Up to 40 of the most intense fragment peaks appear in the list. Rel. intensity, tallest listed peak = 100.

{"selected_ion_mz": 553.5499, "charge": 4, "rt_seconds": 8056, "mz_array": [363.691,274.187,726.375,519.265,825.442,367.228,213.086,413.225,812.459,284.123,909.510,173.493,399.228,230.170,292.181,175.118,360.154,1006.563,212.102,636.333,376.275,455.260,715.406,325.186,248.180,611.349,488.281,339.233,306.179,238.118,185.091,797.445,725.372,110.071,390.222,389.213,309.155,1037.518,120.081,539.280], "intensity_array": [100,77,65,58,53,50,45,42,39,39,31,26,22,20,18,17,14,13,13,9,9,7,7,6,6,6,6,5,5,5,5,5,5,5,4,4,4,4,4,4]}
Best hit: [+229.1629]-HPFDVPDAPPPPNIVDVR
Estimated probability: 99%
Mods: a TMT 6/10/11-plex tag on the N-terminus | Formula: C99[13C]4H156N25[15N]O28 | Theoretical neutral mass: 2210.1687 Da | Error: +0.8 ppm | Intensity explained: 91% | Backbone bonds with an ion: 13 of 17 | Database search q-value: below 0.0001
Labelled peaks: 175.118 = y1 +R; 274.187 = y2 +V; 389.213 = y3 +D; 488.281 = y4 +V; 715.406 = y6 +NI; 812.459 = y7 +P; 909.510 = y8 +P; 455.260 = y8++; 1006.563 = y9 +P; 367.228 = b1 +[+229.1629]-H; 611.349 = b3 +PF; 306.179 = b3++; 726.375 = b4 +D; 363.691 = b4++; 825.442 = b5 +V; 413.225 = b5++; 1037.518 = b7 +PD; 519.265 = b7++; 292.181 = y5-H2O++; 636.333 = y12-H2O++; 339.233 = a1; 797.445 = a5; 185.091 = int. PD-CO; 212.102 = int. PN; 213.086 = int. PD; 284.123 = int. PDA; 309.155 = int. PPN; 325.186 = int. PNI; 360.154 = int. PFD; 539.280 = int. PNIVD; 110.071 = imm. H; 120.081 = imm. F; 230.170 = intact tag

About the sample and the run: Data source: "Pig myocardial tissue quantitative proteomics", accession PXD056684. The sample was sourced from Sus scrofa domesticus. Conditions of this sample: strain: Large White; material: myocardial tissue. The peptides result from digestion with trypsin. Instrument: Orbitrap Fusion; fragmentation: HCD.